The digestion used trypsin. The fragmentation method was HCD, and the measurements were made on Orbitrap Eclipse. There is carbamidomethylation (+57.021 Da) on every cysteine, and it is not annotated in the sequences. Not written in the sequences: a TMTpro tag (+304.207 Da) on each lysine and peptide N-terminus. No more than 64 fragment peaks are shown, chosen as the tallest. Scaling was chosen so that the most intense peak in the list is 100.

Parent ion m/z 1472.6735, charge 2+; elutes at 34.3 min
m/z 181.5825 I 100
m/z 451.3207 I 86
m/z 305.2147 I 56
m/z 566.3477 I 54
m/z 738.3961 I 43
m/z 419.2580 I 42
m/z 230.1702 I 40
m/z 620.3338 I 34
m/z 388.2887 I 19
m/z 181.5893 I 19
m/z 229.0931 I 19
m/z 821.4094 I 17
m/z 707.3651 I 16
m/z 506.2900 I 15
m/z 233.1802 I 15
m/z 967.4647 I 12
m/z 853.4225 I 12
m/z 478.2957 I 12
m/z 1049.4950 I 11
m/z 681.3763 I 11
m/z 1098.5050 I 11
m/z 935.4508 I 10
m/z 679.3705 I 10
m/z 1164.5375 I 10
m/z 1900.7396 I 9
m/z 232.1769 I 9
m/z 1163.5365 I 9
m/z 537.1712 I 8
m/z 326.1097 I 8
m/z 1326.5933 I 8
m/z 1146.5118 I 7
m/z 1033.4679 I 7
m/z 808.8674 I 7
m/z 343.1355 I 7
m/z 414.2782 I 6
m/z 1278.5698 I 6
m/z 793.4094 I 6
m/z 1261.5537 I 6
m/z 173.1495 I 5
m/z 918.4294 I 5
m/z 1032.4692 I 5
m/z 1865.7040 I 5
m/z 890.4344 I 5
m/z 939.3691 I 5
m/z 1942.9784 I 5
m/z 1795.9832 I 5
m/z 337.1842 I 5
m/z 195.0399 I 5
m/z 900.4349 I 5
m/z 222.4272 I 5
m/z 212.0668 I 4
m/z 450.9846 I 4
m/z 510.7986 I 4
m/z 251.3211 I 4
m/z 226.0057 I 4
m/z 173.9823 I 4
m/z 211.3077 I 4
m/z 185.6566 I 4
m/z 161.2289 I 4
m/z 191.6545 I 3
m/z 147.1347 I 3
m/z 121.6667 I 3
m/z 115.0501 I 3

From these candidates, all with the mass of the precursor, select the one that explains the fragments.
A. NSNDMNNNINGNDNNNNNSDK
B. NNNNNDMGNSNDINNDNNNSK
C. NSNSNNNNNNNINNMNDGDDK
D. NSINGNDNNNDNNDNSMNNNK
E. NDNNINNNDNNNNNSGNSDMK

Chosen: C (NSNSNNNNNNNINNMNDGDDK). b and y ions matched to peaks: 5 for A, 2 for B, 16 for C, 3 for D and 2 for E.

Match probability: 99%
Ions assigned: 229.0931: NN internal | 305.2147: whole tag | 343.1355: NNN internal | 419.2580: b1 | 451.3207: y1 | 478.2957: a2 | 506.2900: b2 | 566.3477: y2 | 620.3338: b3 | 679.3705: a4 | 681.3763: y3 | 707.3651: b4 | 738.3961: y4 | 793.4094: a5 | 821.4094: b5 | 853.4225: y5 | 918.4294: b6-NH3 | 935.4508: b6 | 967.4647: y6 | 1032.4692: b7-NH3 | 1049.4950: b7 | 1098.5050: y7 | 1146.5118: b8-NH3 | 1163.5365: b8 | 1164.5375: b8 iso1 | 1326.5933: y9